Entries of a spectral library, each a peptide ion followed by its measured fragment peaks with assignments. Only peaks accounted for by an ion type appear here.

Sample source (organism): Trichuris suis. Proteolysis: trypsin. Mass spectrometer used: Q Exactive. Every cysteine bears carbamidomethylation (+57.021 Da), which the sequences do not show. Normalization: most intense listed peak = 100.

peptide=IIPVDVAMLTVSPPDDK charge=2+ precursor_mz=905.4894
129.103,25 y1-H2O+ | 130.086,7 y1-NH3+
147.113,11 y1+ | 199.180,25 a2+
227.177,7 b2+ | 262.140,5 y2+
286.141,4 DVA internal | 310.140,4 PPD internal
312.155,48 PVD internal | 411.227,19 PVDV internal
425.167,10 PPDD internal | 474.217,10 y4+
482.261,24 PVDVA internal | 553.263,11 y5-H2O+
571.272,100 y5+ | 613.303,15 PVDVAM internal
640.296,5 y6-H2O+ | 658.304,41 y6+
757.371,11 y7+ | 858.420,23 y8+
971.502,16 y9+ | 1084.529,4 y10-H2O+
1102.546,20 y10+ | 1173.582,23 y11+
1387.666,13 y13+ | 1486.746,4 y14+
1583.795,7 y15+
Estimated probability: 99%